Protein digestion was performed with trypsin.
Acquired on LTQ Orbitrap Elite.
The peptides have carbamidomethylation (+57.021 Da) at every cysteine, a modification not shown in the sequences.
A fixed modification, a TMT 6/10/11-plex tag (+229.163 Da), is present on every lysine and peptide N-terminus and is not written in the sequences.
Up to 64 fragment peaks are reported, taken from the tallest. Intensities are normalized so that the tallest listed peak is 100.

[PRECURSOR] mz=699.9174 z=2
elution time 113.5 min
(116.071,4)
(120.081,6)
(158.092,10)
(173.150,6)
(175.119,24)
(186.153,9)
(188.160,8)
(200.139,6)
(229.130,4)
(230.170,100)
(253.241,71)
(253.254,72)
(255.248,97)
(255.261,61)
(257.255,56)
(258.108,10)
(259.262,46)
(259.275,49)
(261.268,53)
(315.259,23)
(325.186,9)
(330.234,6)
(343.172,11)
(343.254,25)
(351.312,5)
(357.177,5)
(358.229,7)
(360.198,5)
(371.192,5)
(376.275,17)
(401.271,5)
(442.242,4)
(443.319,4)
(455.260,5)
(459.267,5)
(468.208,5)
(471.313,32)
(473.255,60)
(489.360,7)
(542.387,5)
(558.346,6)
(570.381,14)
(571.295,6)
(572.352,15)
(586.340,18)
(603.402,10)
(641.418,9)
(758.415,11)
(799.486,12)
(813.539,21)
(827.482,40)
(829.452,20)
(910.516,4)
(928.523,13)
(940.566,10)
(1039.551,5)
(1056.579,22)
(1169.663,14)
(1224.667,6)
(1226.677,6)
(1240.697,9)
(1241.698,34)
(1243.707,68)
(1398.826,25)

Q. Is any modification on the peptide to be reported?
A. Nope.

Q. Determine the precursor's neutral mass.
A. The calculation (m/z − 1.00728) × 2 returns 1397.820 Da.

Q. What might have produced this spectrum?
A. LQVAGEIVGGAR
How sure: confident
Other candidates: none close

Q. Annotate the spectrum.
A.
* 230.170 = intact tag
* 827.482 = b6
* 471.313 = b2
* 343.254 = b1
* 1398.826 = prec
* 175.119 = y1
* 315.259 = a1
* 1056.579 = y11
* 829.452 = y9
* 572.352 = y6
* 570.381 = b3
* 928.523 = y10
* 799.486 = a6
* 758.415 = y8
* 343.172 = y4-NH3
* 940.566 = b7
* 158.092 = y1-NH3
* 258.108 = int AGE
* 641.418 = b4
* 1039.551 = y11-NH3
* 542.387 = a3
* 357.177 = int VAGE
* 360.198 = y4
* 371.192 = int AGEI
* 459.267 = y5
* 910.516 = y10-H2O
* 443.319 = a2
* 229.130 = y2-NH3
* 442.242 = y5-NH3

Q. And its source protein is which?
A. dolichyl-diphosphooligosaccharide--protein glycotransferase (MGAL_10B040928, A0A8B6GD52), residues 952 to 963.

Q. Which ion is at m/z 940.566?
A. The peak at m/z 940.566 is assigned to b7, which represents the first 7 residues (LQVAGEI), charge 1+.